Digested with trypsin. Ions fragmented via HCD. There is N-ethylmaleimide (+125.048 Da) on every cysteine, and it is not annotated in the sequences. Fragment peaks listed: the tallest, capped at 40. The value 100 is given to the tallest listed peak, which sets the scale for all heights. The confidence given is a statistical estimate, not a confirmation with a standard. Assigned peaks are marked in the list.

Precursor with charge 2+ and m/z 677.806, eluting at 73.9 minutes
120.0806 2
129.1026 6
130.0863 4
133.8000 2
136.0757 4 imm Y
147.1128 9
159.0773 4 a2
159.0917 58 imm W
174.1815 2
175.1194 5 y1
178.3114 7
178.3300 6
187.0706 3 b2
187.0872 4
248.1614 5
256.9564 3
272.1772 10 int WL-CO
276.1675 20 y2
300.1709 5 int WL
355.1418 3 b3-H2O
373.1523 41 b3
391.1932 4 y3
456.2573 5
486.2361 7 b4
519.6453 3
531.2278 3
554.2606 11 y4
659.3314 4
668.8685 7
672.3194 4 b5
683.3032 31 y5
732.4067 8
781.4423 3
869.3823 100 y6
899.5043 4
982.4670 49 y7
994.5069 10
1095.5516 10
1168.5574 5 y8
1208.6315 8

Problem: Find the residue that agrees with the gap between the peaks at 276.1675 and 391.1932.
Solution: For a gap of 115.0257, the match is aspartate (D), with residue mass 115.0269.

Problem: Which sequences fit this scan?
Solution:
1. DAWLWEYDTR (prob. 99%)

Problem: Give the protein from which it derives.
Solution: RHTO0S01e00892g1_1 (RHTO0S_01e00892g, A0A061AJN3, Rhodotorula toruloides), residues 134 to 143 (shared; other genes: 2).

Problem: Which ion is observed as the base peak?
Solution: Peak m/z 869.3823 -> y6: the last 6 residues (WEYDTR), charge 1+.

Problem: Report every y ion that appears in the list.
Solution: y1, y2, y3, y4, y5, y6, y7 and y8.